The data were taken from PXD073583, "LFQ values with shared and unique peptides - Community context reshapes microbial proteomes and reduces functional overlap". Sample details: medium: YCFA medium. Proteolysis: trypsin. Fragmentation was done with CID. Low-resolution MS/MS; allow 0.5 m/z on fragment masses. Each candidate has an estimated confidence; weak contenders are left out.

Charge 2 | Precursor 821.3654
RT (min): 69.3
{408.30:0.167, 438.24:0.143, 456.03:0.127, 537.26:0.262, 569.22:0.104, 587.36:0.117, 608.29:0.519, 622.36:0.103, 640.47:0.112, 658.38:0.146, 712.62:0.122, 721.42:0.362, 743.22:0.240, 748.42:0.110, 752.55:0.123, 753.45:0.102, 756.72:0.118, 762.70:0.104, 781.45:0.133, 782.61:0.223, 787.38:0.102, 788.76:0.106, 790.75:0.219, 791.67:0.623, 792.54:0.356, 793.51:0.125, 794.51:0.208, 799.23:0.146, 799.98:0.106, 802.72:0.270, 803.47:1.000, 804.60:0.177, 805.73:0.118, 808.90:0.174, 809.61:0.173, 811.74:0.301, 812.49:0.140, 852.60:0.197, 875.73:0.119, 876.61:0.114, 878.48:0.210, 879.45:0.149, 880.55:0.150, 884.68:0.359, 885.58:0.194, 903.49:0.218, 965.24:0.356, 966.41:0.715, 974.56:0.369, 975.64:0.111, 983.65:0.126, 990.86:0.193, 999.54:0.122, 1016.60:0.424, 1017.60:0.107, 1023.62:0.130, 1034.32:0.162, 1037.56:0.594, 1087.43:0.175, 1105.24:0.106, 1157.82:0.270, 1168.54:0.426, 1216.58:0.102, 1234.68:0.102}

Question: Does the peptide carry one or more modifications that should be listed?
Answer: No, there is none to report.

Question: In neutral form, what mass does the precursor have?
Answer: 1640.716 Da; that is (m/z − 1.00728) times 2.

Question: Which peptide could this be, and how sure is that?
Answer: EADGTMANMIAEFNK - 99%

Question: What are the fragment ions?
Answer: y(3) 408.30 | y(4) 537.26 | y(5) 608.29 | y(6) 721.42 | y(8) 966.41 | y(9) 1037.56 | y(10) 1168.54 | b(11)-H2O 1087.43 | b(12)-H2O 1216.58

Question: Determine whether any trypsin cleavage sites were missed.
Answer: None.

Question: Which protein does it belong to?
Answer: ABC-type glycerol-3-phosphate transport system, substrate-binding protein (SAMN02745229_02996, A0A1M6APG3, Butyrivibrio fibrisolvens), residues 94 to 108.

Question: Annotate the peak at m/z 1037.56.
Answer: It is y(9) at m/z 1037.56: the last 9 residues (ANMIAEFNK), charge 1+.

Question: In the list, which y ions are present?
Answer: y3, y4, y5, y6, y8, y9 and y10.